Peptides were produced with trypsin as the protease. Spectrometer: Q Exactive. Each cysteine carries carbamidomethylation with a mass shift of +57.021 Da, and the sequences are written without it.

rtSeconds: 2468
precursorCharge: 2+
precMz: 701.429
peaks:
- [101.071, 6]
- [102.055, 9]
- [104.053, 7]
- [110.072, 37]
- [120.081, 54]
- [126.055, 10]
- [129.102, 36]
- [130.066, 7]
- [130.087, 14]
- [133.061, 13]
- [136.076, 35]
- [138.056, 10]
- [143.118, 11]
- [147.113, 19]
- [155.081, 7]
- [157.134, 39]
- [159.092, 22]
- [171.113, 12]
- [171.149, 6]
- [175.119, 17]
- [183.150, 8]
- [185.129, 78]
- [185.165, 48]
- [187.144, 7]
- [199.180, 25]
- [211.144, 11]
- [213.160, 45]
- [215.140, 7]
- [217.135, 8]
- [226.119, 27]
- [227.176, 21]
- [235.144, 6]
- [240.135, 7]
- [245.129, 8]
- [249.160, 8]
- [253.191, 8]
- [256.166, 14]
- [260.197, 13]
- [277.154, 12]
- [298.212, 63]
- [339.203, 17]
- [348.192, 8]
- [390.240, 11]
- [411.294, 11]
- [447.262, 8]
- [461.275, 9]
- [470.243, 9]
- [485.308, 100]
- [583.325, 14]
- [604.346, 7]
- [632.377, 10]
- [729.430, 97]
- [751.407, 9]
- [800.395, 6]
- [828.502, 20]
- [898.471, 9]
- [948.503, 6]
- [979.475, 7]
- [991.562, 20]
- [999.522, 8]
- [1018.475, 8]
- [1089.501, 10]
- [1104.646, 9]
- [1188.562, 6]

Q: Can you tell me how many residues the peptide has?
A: Its length is 12 residues.

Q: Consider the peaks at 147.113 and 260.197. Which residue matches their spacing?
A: The gap is 113.084, which matches leucine or isoleucine (L/I), residue mass 113.084.

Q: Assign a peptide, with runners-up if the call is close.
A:
  AIIIYVPFPQLK	confident, 99%

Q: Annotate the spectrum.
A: immonium Q 101.07, immonium F 120.08, y1-H2O 129.10, y1-NH3 130.09, immonium Y 136.08, y1 147.11, a2 157.13, b2 185.13, int. II-CO 199.18, int. PF-CO 217.14, int. PQ 226.12, int. II 227.18, int. PF 245.13, int. IY-CO 249.16, y2 260.20, int. IY 277.15, b3 298.21, int. PQL 339.20, int. IIY 390.24, b4 411.29, int. PFPQ 470.24, y4 485.31, int. PFPQL 583.33, y5 632.38, y6 729.43, y7 828.50, y8 991.56, y9 1104.65

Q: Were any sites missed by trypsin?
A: None.

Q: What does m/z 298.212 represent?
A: Peak at m/z 298.212, assigned b3: the first 3 residues (AII), charge 1+.

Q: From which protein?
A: 40S ribosomal protein S7 (M513_01346, A0A085NRZ4), residues 60 to 71.

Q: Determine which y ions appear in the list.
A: y1, y2, y4, y5, y6, y7, y8 and y9.